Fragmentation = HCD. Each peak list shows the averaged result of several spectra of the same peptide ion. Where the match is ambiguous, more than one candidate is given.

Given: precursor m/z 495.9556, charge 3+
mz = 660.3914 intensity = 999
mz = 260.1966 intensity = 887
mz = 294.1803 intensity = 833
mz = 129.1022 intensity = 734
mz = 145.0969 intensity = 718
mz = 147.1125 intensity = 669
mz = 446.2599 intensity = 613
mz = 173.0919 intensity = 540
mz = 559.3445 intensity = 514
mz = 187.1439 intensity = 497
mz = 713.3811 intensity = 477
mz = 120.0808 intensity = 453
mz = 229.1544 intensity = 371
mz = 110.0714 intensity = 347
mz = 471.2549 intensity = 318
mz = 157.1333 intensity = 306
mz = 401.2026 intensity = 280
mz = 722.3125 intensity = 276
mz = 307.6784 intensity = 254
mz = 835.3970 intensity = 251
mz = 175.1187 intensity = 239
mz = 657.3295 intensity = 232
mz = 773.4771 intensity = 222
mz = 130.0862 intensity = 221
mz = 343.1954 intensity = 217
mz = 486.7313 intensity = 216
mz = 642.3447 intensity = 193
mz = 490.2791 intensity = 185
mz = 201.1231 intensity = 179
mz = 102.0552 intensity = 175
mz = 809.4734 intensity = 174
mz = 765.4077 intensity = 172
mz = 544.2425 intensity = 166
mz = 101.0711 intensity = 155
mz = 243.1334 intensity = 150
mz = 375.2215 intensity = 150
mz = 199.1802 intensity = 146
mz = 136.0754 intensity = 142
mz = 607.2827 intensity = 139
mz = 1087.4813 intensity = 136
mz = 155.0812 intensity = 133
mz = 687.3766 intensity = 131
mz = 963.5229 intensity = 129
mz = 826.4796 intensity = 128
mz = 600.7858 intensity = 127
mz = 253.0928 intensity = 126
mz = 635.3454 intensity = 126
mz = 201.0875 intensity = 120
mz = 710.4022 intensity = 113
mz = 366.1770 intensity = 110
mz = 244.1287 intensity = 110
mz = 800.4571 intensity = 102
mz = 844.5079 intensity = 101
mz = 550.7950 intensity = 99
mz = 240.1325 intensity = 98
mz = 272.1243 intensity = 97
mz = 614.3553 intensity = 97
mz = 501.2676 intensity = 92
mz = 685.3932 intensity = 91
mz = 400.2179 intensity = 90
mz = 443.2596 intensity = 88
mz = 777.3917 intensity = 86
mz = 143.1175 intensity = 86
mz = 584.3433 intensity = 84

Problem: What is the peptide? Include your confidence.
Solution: LEKDGVALTIADIK, probability 99%

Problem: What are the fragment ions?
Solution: y1 = 147.1125; y2 = 260.1966; y3 = 375.2215; y4 = 446.2599; y5 = 559.3445; y6 = 660.3914; y7 = 773.4771; y8 = 844.5079; b2 = 243.1334; b6 = 642.3447; b7 = 713.3811; y1-H2O = 129.1022; y1-NH3 = 130.0862; a6 = 614.3553; a7 = 685.3932; precursor-NH3+++ = 490.2791; int(DGV) = 272.1243; int(KDGV) = 400.2179; int(TIAD) = 401.2026; imm. E = 102.0552

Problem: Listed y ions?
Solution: y1, y2, y3, y4, y5, y6, y7 and y8.

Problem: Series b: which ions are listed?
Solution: b2, b6 and b7.